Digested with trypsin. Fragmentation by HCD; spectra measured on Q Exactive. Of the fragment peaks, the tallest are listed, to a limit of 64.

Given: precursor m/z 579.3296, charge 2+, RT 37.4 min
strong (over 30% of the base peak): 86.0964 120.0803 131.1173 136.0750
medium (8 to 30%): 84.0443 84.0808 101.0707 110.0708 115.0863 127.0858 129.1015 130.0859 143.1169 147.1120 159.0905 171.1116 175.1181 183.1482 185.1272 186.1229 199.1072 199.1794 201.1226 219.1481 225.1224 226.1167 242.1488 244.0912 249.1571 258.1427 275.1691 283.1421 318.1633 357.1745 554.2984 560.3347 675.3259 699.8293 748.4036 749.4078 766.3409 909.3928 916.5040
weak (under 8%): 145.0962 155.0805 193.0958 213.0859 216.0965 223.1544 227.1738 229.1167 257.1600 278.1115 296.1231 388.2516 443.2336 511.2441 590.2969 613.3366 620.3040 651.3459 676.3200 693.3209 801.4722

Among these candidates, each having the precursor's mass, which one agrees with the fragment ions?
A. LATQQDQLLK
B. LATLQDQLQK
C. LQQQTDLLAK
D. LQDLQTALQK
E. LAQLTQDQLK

Candidate D. Per candidate, the matched b and y ions number 2 for A, 4 for B, 3 for C, 8 for D and 3 for E.

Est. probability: 0.99
Explained peaks: 84.0443 = immonium Q-17; 84.0808 = immonium K-17; 86.0964 = immonium L/I; 101.0707 = immonium Q; 129.1015 = y1-18; 130.0859 = y1-17; 147.1120 = y1; 225.1224 = b2-17; 242.1488 = b2; 257.1600 = y2-18; 258.1427 = y2-17; 275.1691 = y2; 357.1745 = b3; 388.2516 = y3; 560.3347 = y5; 801.4722 = y7; 916.5040 = y8